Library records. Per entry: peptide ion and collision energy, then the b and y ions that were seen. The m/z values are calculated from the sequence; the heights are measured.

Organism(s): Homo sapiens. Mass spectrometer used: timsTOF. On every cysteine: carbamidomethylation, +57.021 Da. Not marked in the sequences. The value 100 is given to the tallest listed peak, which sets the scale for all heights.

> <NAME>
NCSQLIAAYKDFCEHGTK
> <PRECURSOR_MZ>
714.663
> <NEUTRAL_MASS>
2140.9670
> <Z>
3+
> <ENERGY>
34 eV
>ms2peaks
275.0808 ... 31% (b_2)
362.1129 ... 47% (b_3)
442.2408 ... 16% (y_4)
490.1714 ... 6% (b_4)
497.2084 ... 56% (y_8++)
561.2559 ... 18% (y_9++)
603.2555 ... 49% (b_5)
642.7875 ... 100% (y_10++)
678.3061 ... 39% (y_11++)
713.8246 ... 46% (y_12++)
716.3396 ... 53% (b_6)
731.3141 ... 14% (y_6)
770.3666 ... 81% (y_13++)
787.3767 ... 43% (b_7)
826.9087 ... 37% (y_14++)
934.4540 ... 45% (y_16++)
993.4095 ... 6% (y_8)
1014.4693 ... 38% (y_17++)
1121.5044 ... 31% (y_9)
1426.6420 ... 24% (y_12)

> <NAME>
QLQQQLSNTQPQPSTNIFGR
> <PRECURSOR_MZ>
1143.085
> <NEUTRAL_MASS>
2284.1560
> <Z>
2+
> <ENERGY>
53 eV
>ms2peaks
242.1499 ... 62% (b_2)
379.2088 ... 96% (y_3)
492.2929 ... 60% (y_4)
498.2671 ... 47% (b_4)
606.3358 ... 87% (y_5)
626.3256 ... 70% (b_5)
707.3835 ... 78% (y_6)
739.4097 ... 83% (b_6)
891.4683 ... 100% (y_8)
1116.5796 ... 66% (y_10)
1169.5909 ... 22% (b_10)
1345.6859 ... 10% (y_12)
1394.7023 ... 49% (b_12)
1546.7609 ... 20% (y_14)

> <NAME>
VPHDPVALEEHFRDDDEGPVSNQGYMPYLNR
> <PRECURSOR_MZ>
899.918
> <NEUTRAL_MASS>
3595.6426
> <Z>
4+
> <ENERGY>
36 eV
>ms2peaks
331.6847 ... 56% (y_5++)
334.1874 ... 29% (b_3)
397.2049 ... 38% (y_6++)
402.2459 ... 54% (y_3)
449.2143 ... 28% (b_4)
565.3093 ... 56% (y_4)
571.2766 ... 44% (y_9++)
628.2980 ... 34% (y_10++)
645.3355 ... 47% (b_6)
662.3621 ... 100% (y_5)
671.8141 ... 32% (y_11++)
793.4025 ... 77% (y_6)
879.4157 ... 72% (b_15++)
956.4658 ... 31% (y_7)
958.4993 ... 75% (b_9)
1001.4505 ... 48% (b_17++)
1013.4873 ... 52% (y_8)
1029.9612 ... 51% (b_18++)
1128.0219 ... 46% (b_20++)
1228.5593 ... 37% (b_22++)
1255.5889 ... 6% (y_10)
1342.6208 ... 13% (y_11)

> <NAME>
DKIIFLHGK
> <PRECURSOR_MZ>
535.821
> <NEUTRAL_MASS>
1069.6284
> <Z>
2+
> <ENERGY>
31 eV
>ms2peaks
204.1343 ... 23% (y_2)
244.1292 ... 75% (b_2)
341.1932 ... 34% (y_3)
357.2133 ... 36% (b_3)
454.2773 ... 47% (y_4)
601.3456 ... 62% (y_5)
617.3657 ... 30% (b_5)
714.4297 ... 100% (y_6)
730.4498 ... 17% (b_6)
827.5138 ... 57% (y_7)
924.5302 ... 20% (b_8)

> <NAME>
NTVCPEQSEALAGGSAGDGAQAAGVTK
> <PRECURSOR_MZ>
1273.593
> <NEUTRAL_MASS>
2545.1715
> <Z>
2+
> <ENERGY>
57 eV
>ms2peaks
248.1605 ... 70% (y_2)
315.1663 ... 63% (b_3)
404.2504 ... 85% (y_4)
475.1970 ... 100% (b_4)
475.2875 ... 20% (y_5)
546.3246 ... 44% (y_6)
674.3832 ... 44% (y_7)
802.4418 ... 28% (y_9)
829.3509 ... 61% (b_7)
916.3829 ... 53% (b_8)
917.4687 ... 68% (y_10)
974.4902 ... 21% (y_11)
1045.4255 ... 32% (b_9)
1045.5272 ... 17% (y_12)
1116.4626 ... 17% (b_10)
1189.5808 ... 47% (y_14)
1246.6022 ... 19% (y_15)
1317.6393 ... 19% (y_16)

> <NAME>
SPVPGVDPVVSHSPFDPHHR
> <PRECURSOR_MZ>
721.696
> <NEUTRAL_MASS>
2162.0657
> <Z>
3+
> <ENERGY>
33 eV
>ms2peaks
185.0921 ... 62% (b_2)
284.1605 ... 77% (b_3)
312.1779 ... 90% (y_2)
381.2133 ... 71% (b_4)
546.2896 ... 83% (y_4)
629.8250 ... 71% (b_13++)
707.8524 ... 60% (y_12++)
756.3787 ... 69% (y_13++)
808.3849 ... 53% (y_6)
809.3990 ... 100% (b_16++)
905.4377 ... 24% (y_7)
940.4636 ... 97% (y_17++)
992.4697 ... 23% (y_8)

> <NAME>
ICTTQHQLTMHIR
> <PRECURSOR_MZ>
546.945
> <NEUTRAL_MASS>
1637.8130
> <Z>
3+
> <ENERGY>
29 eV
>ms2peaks
425.2619 ... 20% (y_3)
518.2795 ... 37% (y_8++)
556.3024 ... 35% (y_4)
582.3088 ... 55% (y_9++)
632.8326 ... 37% (y_10++)
657.3501 ... 19% (y_5)
676.3159 ... 33% (b_11++)
683.3564 ... 34% (y_11++)
732.8580 ... 46% (b_12++)
763.3718 ... 100% (y_12++)
770.4341 ... 26% (y_6)
898.4927 ... 14% (y_7)
1035.5516 ... 4% (y_8)

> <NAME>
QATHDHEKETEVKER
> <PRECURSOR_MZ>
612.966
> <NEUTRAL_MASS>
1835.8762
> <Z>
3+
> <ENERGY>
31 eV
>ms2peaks
432.2565 ... 35% (y_3)
531.3250 ... 37% (y_4)
574.3013 ... 34% (y_9++)
653.7866 ... 44% (b_11++)
660.3675 ... 14% (y_5)
690.2954 ... 53% (b_6)
700.3442 ... 25% (y_11++)
761.4152 ... 29% (y_6)
768.8737 ... 30% (y_12++)
819.3380 ... 61% (b_7)
819.3975 ... 89% (y_13++)
831.8895 ... 40% (b_14++)
854.9161 ... 62% (y_14++)
890.4578 ... 48% (y_7)
1018.5527 ... 15% (y_8)
1147.5953 ... 100% (y_9)

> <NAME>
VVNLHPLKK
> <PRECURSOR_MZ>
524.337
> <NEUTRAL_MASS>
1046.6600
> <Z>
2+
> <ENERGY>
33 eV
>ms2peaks
199.1441 ... 55% (b_2)
275.2078 ... 35% (y_2)
313.1870 ... 40% (b_3)
388.2918 ... 47% (y_3)
426.2711 ... 49% (b_4)
485.3446 ... 100% (y_4)
563.3300 ... 34% (b_5)
622.4035 ... 7% (y_5)
735.4875 ... 63% (y_6)
773.4669 ... 47% (b_7)
849.5305 ... 41% (y_7)
948.5989 ... 27% (y_8)

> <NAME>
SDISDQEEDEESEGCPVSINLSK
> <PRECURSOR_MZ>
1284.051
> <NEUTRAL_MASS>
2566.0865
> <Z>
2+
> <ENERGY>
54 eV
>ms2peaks
461.2718 ... 59% (y_4)
661.3879 ... 52% (y_6)
775.3104 ... 61% (b_7)
857.5091 ... 46% (y_8)
904.3530 ... 39% (b_8)
1019.3800 ... 32% (b_9)
1148.4226 ... 100% (b_10)
1203.6038 ... 47% (y_11)

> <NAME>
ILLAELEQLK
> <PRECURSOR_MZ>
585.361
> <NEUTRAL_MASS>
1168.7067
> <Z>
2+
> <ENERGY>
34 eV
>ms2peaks
227.1754 ... 7% (b_2)
260.1969 ... 2% (y_2)
340.2595 ... 8% (b_3)
388.2554 ... 13% (y_3)
411.2966 ... 3% (b_4)
517.2980 ... 23% (y_4)
540.3392 ... 3% (b_5)
630.3821 ... 27% (y_5)
653.4232 ... 3% (b_6)
759.4247 ... 51% (y_6)
782.4658 ... 3% (b_7)
830.4618 ... 100% (y_7)
910.5244 ... 7% (b_8)
943.5459 ... 90% (y_8)
1056.6299 ... 16% (y_9)